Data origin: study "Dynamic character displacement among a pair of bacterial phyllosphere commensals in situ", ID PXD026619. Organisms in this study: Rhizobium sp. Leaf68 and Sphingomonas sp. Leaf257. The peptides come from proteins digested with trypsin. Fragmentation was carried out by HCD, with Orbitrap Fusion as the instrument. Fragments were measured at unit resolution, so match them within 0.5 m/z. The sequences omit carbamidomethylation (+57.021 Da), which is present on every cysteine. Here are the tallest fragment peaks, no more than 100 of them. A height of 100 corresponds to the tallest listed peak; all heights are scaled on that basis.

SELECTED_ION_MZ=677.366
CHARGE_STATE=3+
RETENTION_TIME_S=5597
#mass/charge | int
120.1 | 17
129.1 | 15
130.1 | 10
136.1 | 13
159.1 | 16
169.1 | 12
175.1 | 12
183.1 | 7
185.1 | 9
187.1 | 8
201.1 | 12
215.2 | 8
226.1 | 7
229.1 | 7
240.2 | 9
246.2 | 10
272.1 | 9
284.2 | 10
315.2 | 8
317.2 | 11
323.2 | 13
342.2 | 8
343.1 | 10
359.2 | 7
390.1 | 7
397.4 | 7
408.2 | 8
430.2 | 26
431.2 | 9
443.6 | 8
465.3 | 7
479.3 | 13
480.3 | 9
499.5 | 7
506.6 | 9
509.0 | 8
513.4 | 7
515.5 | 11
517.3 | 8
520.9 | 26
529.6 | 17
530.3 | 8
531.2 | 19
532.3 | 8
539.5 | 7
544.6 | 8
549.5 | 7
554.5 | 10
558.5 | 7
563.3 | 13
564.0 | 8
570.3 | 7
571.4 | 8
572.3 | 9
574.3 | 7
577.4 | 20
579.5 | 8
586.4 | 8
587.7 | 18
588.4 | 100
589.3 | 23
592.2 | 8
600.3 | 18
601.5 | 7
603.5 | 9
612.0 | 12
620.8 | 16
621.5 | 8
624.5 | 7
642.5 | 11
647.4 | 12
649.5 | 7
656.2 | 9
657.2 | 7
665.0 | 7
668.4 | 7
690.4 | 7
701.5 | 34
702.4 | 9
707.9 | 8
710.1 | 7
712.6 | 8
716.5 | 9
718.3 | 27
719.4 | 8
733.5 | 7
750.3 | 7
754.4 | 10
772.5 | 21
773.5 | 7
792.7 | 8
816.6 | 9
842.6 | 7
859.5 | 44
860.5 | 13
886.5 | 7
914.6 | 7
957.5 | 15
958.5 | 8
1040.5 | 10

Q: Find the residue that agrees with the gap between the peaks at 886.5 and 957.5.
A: The interval measures 71.0 and matches alanine (A), residue mass 71.0.

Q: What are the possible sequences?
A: WRDPYPAATLSALGTLAAR, probability 99%

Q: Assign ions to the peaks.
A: 136.1: immonium Y, 175.1: y1, 229.1: y2-17, 246.2: y2, 315.2: a2, 317.2: y3, 343.1: b2, 408.2: b6(2+), 479.3: b8(2+), 513.4: y5-18, 520.9: b9-18(2+), 531.2: y5, 532.3: y5 M+1, 570.3: y6-18, 577.4: b10-18(2+), 586.4: b10(2+), 588.4: y6, 589.3: y6 M+1, 701.5: y7, 702.4: y7 M+1, 718.3: b5, 719.4: b5 M+1, 772.5: y8, 773.5: y8 M+1, 859.5: y9, 860.5: y9 M+1, 886.5: b7, 957.5: b8, 958.5: b8 M+1, 1040.5: b9-18

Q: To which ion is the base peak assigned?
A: m/z: 588.4 | Ion: y6 | Description: the last 6 residues (GTLAAR), charge 1+